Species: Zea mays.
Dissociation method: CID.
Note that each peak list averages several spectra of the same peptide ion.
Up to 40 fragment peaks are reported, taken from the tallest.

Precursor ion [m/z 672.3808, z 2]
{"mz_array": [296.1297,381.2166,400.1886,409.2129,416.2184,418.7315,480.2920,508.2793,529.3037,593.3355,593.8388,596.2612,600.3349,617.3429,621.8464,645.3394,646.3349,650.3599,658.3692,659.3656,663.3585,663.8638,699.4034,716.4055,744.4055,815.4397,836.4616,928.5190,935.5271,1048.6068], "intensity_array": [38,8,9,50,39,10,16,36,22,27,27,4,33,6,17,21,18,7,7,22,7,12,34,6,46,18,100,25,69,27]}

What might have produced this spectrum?
TGHLVHVAIPGSR
ID confidence: very high, 99%

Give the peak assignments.
416.2184 [y4]; 529.3037 [y5]; 600.3349 [y6]; 699.4034 [y7]; 836.4616 [y8]; 418.7315 [y8^2]; 935.5271 [y9]; 1048.6068 [y10]; 593.3355 [y11^2]; 621.8464 [y12^2]; 296.1297 [b3]; 409.2129 [b4]; 508.2793 [b5]; 645.3394 [b6]; 744.4055 [b7]; 815.4397 [b8]; 928.5190 [b9]; 381.2166 [a4]; 480.2920 [a5]; 617.3429 [a6]; 716.4055 [a7]; 663.3585 [prec-H2O^2]; 663.8638 [prec-NH3^2]; 593.8388 [y11^2 isotope]

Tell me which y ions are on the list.
y4, y5, y6, y7, y8, y9, y10, y11 and y12.